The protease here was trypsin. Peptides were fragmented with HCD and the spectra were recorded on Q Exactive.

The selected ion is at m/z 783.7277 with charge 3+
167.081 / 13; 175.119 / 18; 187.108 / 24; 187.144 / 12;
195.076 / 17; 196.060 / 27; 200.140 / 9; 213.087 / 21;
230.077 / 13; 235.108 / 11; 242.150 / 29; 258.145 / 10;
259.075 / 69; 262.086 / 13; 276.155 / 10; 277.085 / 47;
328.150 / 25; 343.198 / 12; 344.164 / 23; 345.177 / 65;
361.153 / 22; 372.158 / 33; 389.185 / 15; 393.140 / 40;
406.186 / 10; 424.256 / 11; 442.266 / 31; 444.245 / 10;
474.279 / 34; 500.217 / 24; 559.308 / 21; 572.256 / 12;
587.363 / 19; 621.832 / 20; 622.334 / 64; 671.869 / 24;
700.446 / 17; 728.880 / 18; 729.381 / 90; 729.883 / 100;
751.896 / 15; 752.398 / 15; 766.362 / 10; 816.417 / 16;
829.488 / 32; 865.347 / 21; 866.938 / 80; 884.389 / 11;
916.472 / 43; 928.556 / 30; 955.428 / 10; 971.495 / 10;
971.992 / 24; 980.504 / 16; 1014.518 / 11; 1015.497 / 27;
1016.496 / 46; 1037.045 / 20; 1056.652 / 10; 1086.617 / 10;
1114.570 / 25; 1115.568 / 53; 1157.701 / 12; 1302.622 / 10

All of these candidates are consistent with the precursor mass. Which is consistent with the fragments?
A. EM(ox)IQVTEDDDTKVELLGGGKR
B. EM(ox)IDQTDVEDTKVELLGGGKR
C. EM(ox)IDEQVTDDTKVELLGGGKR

Final answer: A, EM(ox)IQVTEDDDTKVELLGGGKR.

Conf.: 0.99
Explained peaks: y16^2 866.938, b2-H2O 259.075, internal DTK 345.177, b2 277.085, y17^2 916.472, y5 474.279, b3-H2O 372.158, y8 829.488, internal IQVT 442.266, y9 928.556, y18-NH3^2 971.992, b4-H2O 500.217, b2-CH4SO 213.087, y19^2 1037.045, y6 587.363, y1 175.119, y7 700.446, y18^2 980.504, y15^2 816.417, y14^2 13C 752.398, internal M(ox)IQ 389.185, y14^2 751.896, y11 1157.701, internal DTKV 444.245, y10 1056.652, y18-H2O^2 971.495